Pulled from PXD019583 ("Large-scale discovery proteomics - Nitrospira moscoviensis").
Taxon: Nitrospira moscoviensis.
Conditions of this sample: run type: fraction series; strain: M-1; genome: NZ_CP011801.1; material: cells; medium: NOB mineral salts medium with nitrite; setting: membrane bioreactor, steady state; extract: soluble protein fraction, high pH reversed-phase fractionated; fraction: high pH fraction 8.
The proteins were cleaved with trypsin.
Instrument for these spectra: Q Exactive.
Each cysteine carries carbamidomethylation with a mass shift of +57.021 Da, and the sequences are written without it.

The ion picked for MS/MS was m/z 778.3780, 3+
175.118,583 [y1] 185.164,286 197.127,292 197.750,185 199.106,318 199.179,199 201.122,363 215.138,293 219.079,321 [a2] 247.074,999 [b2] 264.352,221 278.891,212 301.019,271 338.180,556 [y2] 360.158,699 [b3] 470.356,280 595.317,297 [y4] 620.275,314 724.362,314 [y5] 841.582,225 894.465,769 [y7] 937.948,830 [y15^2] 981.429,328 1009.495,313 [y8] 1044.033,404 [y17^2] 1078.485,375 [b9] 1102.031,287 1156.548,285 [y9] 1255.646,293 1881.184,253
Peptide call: MDLVGYRQDVFDGIEKEYR, 99%
Chemical formula: C103H157N27O33S | Monoisotopic mass: 2332.1158 Da | Share of listed intensity explained: 59% | Bond coverage: 11 of 18 | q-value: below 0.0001 | Source protein: sulfate adenylyltransferase (cysNC, A0A0K2G723) | Residues: 153-171 | Precursor neutral mass: 2332.112 Da | Residues whose order the peaks leave open: M1-D2, G5-D9, G13-I14, K16-E17